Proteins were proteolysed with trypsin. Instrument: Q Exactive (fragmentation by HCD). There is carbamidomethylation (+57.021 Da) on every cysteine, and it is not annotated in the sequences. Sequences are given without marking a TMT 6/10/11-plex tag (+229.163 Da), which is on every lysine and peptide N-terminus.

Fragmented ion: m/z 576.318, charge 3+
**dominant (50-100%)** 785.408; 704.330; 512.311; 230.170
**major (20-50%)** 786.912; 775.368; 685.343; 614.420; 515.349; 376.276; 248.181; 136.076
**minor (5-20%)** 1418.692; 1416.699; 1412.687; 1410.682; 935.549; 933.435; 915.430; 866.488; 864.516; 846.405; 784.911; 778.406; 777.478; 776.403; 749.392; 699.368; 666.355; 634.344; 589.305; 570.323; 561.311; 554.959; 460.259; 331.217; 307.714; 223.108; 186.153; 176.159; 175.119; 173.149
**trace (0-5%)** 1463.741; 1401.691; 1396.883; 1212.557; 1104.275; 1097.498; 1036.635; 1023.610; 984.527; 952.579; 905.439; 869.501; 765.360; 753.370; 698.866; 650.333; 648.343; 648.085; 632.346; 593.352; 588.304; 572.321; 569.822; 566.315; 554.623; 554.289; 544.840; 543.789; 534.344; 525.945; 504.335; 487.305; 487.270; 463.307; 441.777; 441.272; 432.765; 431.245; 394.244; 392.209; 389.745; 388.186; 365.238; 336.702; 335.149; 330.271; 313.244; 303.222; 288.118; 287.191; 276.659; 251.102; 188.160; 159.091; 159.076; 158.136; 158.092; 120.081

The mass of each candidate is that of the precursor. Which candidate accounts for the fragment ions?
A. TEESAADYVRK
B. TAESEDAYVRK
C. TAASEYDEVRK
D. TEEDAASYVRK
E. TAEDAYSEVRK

D, namely TEEDAASYVRK. Matched b and y ions per candidate: 8 for A, 4 for B, 3 for C, 15 for D and 3 for E.

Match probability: 0.99
Fragment matches: tag ion = 230.170, b4 = 704.330, y7(2+) = 512.311, y1 = 376.276, immonium Y = 136.076, y2-NH3 = 515.349, y3-NH3 = 614.420, b5 = 775.368, b7 = 933.435, b6 = 846.405, b7-H2O = 915.430, y5-NH3 = 864.516, b3 = 589.305, y4-NH3 = 777.478, SY-CO internal = 223.108, b1 = 331.217, b2 = 460.259, y9(2+) = 634.344, y6-NH3 = 935.549, a3 = 561.311, y3-NH3(2+) = 307.714, a1 = 303.222, y8(2+) = 569.822, a7 = 905.439, y5-NH3(2+) = 432.765, y10(2+) = 698.866, y5(2+) = 441.272, y6 = 952.579, SY internal = 251.102, y7 = 1023.610, AS internal = 159.076